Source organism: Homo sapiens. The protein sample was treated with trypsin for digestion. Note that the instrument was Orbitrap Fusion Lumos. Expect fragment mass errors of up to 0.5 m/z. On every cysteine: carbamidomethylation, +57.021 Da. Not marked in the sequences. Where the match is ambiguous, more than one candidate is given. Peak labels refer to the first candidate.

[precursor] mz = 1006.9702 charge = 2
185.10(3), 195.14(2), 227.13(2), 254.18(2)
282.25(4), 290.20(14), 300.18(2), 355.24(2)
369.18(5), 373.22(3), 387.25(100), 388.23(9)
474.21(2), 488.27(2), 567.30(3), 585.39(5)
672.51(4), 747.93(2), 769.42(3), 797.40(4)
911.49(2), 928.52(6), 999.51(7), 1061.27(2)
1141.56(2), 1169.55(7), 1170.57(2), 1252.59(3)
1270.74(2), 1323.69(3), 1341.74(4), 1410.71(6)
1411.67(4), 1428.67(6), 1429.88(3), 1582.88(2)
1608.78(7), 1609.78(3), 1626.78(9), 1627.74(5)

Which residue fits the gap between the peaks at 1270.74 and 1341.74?
A difference of 71.00 is observed; it matches alanine (A), residue mass 71.04.

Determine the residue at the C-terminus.
Serine, written S.

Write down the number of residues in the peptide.
Number of residues: 21.

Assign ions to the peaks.
b2-NH3+ at 185.10, y3+ at 290.20, y4-H2O+ at 369.18, y4+ at 387.25, y4+ iso1 at 388.23, y5+ at 488.27, y6-H2O+ at 567.30, y6+ at 585.39, y7+ at 672.51, a8+ at 769.42, b8+ at 797.40, b9-NH3+ at 911.49, b9+ at 928.52, b10+ at 999.51, b12+ at 1169.55, b12+ iso1 at 1170.57, b13-H2O+ at 1252.59, b13+ at 1270.74, b14-H2O+ at 1323.69, b14+ at 1341.74, b15-H2O+ at 1410.71, b15+ at 1428.67, b17-H2O+ at 1608.78, b17+ at 1626.78, b17+ iso1 at 1627.74

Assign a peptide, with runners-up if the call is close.
- SNSSGNLHMAGLTASPTPPSS, very high

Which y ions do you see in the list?
y3, y4, y5, y6 and y7.